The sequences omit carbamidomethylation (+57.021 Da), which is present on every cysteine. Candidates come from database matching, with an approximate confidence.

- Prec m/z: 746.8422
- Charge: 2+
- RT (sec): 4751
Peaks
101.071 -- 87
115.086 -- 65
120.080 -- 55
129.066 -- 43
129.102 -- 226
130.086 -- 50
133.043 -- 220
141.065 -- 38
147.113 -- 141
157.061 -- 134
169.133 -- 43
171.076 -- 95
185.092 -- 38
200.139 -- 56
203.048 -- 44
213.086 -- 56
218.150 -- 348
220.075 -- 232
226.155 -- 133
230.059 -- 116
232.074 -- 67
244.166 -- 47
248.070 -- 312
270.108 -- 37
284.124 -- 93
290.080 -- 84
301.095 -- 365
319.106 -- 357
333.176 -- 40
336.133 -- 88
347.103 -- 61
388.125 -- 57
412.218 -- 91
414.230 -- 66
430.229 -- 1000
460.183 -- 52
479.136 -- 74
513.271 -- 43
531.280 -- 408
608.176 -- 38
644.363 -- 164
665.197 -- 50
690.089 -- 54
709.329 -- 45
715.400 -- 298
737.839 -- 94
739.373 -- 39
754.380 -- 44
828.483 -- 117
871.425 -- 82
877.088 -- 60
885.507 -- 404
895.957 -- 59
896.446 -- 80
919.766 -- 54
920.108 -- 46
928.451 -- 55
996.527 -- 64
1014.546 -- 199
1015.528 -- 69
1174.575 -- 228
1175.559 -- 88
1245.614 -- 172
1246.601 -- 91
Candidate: CSACEGLALTPDAK
P(correct): 99%
Modifications: only the fixed ones
Theoretical neutral mass: 1491.6698 Da
Error: +0.1 ppm
Share of listed intensity explained: 77%
Bonds covered: 12 of 13
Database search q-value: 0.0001
Observed mass: 1491.670 Da
Peak assignments: 430.23: y4, 531.28: y5, 885.51: y9, 301.10: b3-H2O, 319.11: b3, 218.15: y2, 248.07: b2, 715.40: y7, 220.08: a2, 1174.58: y11, 129.10: y1-H2O, 133.04: a1, 1014.55: y10, 1245.61: y12, 644.36: y6, 147.11: y1, 828.48: y8, 230.06: b2-H2O, 737.84: p-H2O++, 284.12: int(PDA), 412.22: y4-H2O, 290.08: int(CE), 479.14: b4, 232.07: int(AC), 996.53: y10-H2O, 347.10: int(CEG), 213.09: int(PD), 200.14: y2-H2O, 460.18: int(CEGL), 130.09: y1-NH3, 665.20: b6, 513.27: y5-H2O, 333.18: y3, 185.09: int(PD-CO), 608.18: b5

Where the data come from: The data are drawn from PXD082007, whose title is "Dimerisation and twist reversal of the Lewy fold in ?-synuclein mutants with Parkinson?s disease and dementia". The sample under study is from Homo sapiens. Conditions of this sample: material: brain; extract: sarkosyl-insoluble fraction; method: label-free LC-MS/MS, Q Exactive Plus. The proteins were cleaved with trypsin. Peptides were fragmented with HCD.